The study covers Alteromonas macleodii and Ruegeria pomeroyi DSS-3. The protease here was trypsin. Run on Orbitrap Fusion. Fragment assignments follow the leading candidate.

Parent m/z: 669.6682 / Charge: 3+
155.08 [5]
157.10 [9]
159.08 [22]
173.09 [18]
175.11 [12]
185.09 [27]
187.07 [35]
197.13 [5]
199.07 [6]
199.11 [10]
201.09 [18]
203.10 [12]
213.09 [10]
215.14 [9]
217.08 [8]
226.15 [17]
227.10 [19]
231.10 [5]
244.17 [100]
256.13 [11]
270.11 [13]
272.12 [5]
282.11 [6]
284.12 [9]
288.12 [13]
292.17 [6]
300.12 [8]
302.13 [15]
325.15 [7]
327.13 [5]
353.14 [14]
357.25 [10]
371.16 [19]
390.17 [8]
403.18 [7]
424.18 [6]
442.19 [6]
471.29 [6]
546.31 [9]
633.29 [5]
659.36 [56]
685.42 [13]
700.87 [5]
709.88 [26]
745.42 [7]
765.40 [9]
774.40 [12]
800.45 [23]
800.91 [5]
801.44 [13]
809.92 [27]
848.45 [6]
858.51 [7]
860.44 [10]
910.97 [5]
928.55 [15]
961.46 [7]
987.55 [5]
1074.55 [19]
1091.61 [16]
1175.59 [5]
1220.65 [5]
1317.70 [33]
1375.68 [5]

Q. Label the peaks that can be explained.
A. 244.17 y2, 659.36 y11(2+), 187.07 b2, 1317.70 y11, 809.92 y14(2+), 185.09 internal TT-H2O, 709.88 y12(2+), 800.45 y7, 159.08 a2, 227.10 internal PE, 371.16 b4-H2O, 201.09 internal AE, 173.09 internal TA, 226.15 y2-H2O, 1091.61 y9, 302.13 internal TAE, 928.55 y8, 685.42 y6, 288.12 b3, 270.11 b3-H2O, 774.40 y13(2+), 203.10 internal TT, 175.11 internal TT-CO, 860.44 y15(2+), 357.25 y3, 199.11 internal TP, 213.09 internal ET-H2O, 215.14 internal TL, 546.31 y9(2+), 765.40 y13-H2O(2+), 284.12 internal TAE-H2O, 390.17 internal PEY, 217.08 internal DT, 403.18 internal TTAE, 471.29 y4, 292.17 internal YK, 199.07 internal DT-H2O, 442.19 b5-H2O, 1220.65 y10, 910.97 y16(2+), 700.87 y12-H2O(2+), 197.13 internal TL-H2O, 155.08 internal TA-H2O, 800.91 y14-H2O(2+), 231.10 internal ET, 633.29 internal PEYKD

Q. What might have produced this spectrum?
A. {"ADTTAETPEYKDTLNLPK": "99%"}

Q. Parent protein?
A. Isoleucine--tRNA ligase (ileS, Q5LNR7, Ruegeria pomeroyi), residues 3 to 20.